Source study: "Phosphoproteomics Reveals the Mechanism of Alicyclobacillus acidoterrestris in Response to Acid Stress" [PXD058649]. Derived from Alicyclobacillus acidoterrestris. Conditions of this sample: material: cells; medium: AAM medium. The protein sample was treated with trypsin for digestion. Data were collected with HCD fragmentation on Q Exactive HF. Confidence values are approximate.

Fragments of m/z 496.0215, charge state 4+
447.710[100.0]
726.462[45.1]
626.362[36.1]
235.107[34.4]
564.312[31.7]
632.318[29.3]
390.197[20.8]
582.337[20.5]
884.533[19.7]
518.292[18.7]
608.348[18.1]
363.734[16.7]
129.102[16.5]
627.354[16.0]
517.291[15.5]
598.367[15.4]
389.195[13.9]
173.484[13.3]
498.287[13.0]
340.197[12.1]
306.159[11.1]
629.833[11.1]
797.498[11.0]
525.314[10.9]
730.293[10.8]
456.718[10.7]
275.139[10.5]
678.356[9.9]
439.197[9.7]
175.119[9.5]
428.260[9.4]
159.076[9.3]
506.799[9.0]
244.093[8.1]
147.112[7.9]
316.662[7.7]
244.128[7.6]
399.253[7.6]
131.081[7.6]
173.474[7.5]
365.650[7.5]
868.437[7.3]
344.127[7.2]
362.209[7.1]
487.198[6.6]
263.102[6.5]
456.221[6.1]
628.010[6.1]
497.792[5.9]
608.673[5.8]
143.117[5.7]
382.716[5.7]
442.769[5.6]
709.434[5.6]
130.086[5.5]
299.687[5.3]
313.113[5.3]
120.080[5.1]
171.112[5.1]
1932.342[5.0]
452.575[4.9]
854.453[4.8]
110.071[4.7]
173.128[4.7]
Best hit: TGLRPTPMDQSAPVRQVK, very high
Precursor mass error: -0.3 ppm
Matched intensity: 42%
Bonds covered: 11 of 17
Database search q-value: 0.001
Source protein: Cell division protein FtsA (ftsA, T0CG95)
Taxon: Alicyclobacillus acidoterrestris
Neutral mass: 1980.057 Da
Fragment annotation:
726.46,y6
626.36,b6
564.31,y10++
884.53,y8
363.73,y6++
129.10,y1-H2O
598.37,a6
498.29,y9-NH3++
629.83,y11++
797.50,y7
525.31,b5
678.36,y12++
428.26,b4
159.08,b2
506.80,y9++
244.09,internal DQ
147.11,y1
399.25,y7++
131.08,a2
344.13,internal PMD
362.21,b7++
497.79,y9-H2O++
143.12,internal GL-CO
442.77,y8++
709.43,y6-NH3
130.09,y1-NH3
171.11,internal GL
452.58,y12+++
854.45,b8